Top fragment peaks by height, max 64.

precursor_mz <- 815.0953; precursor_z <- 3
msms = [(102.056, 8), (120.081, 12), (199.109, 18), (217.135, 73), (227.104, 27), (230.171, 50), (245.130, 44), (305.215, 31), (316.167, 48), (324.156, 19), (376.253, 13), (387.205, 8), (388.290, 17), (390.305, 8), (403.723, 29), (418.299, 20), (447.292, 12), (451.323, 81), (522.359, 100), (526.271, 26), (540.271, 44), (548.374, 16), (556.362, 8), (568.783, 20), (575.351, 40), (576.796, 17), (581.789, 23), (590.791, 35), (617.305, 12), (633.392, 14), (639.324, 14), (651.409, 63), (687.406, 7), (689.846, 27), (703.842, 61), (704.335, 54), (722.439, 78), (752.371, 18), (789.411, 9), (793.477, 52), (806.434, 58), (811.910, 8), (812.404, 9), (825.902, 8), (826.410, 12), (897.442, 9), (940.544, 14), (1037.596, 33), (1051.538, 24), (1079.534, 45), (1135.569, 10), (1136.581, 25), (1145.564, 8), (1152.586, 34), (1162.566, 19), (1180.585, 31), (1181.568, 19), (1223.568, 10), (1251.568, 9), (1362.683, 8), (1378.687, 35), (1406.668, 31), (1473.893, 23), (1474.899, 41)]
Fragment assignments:
- 522.359: y2
- 451.323: y1
- 722.439: y4
- 217.135: internal PF-CO
- 651.409: y3
- 703.842: b10 2+
- 806.434: b4
- 793.477: y5
- 316.167: internal PFA
- 1079.534: b7
- 540.271: b7 2+
- 245.130: internal PF
- 1378.687: a10
- 590.791: b8 2+
- 1152.586: a8
- 1037.596: y7
- 305.215: tag ion
- 1406.668: b10
- 1180.585: b8
- 403.723: b4 2+
- 227.104: internal PE
- 1051.538: a7
- 581.789: b8-H2O 2+
- 324.156: internal PEP
- 1162.566: b8-H2O
- 199.109: internal TP
- 752.371: b11 2+
- 633.392: y3-H2O
- 639.324: b9 2+
- 940.544: y6
- 826.410: b12 2+ 13C
- 120.081: Imm-F
- 789.411: b4-NH3
- 825.902: b12 2+
- 102.056: Imm-E
- 387.205: internal PFAA
Best hit: [TMTpro]-RETDGSETPEPFAAEAK[TMTpro] (prob. 99%)
PTMs: a TMTpro tag on the N-terminus and a TMTpro tag on K17
Elemental formula: C93[13C]14H169N23[15N]4O37
Error: +4.8 ppm
Explained intensity: 71%
Backbone bonds with an ion: 11 of 16
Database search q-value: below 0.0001

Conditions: Organism: Mus musculus. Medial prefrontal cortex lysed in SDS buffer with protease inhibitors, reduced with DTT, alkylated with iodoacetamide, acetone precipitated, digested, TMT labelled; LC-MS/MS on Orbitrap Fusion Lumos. The enzyme used for digestion was trypsin. These spectra were measured on Orbitrap Fusion Lumos.